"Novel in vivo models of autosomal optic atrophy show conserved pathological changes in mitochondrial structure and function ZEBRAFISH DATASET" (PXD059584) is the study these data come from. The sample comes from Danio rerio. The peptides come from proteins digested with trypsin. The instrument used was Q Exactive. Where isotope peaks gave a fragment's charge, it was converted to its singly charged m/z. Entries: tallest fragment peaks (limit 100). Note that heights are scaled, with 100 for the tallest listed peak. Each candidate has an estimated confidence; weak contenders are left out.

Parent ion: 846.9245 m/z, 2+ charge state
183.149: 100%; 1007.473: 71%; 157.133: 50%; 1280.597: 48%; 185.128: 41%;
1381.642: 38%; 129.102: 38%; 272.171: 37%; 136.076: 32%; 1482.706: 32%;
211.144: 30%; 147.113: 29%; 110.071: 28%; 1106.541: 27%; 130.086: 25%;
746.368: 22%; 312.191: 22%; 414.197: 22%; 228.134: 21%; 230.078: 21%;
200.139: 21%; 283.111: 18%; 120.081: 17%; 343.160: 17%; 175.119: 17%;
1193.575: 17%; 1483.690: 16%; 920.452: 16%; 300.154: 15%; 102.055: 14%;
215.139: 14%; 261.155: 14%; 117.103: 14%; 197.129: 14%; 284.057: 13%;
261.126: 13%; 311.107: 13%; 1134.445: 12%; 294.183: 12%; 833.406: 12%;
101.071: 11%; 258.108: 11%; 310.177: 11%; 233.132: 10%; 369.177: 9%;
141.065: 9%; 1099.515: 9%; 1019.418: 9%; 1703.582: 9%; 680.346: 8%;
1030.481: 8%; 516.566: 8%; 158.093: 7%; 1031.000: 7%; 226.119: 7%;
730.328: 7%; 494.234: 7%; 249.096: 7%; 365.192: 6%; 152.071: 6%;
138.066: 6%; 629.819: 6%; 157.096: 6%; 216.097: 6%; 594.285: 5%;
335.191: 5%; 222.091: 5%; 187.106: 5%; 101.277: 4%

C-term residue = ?
Arginine (R).

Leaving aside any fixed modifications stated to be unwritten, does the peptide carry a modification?
None to report.

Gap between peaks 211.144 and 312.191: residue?
The distance between the peaks is 101.047, which fits the residue mass of threonine (T), 101.048.

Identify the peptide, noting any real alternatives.
1. PITTSSVSSSPFTEPR (0.99)

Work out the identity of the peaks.
102.055: imm(E), 120.081: imm(F), 158.093: y1-NH3, 175.119: y1, 183.149: a2, 187.106: int(SV), 197.129: int(IT-H2O), 211.144: b2, 215.139: int(IT), 272.171: y2, 294.183: b3-H2O, 312.191: b3, 833.406: y7, 920.452: y8, 1007.473: y9, 1106.541: y10, 1193.575: y11, 1280.597: y12, 1381.642: y13, 1482.706: y14

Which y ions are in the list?
y1, y2, y7, y8, y9, y10, y11, y12, y13 and y14.

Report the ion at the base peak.
m/z 183.149 is due to a2, that is, the first 2 residues (PI), charge 1+, minus CO.

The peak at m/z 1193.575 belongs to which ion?
m/z 1193.575 is labelled y11, which refers to the last 11 residues (SVSSSPFTEPR), charge 1+.

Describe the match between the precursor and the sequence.
m/z calculated: 846.9256. Resulting error: -1.3 ppm.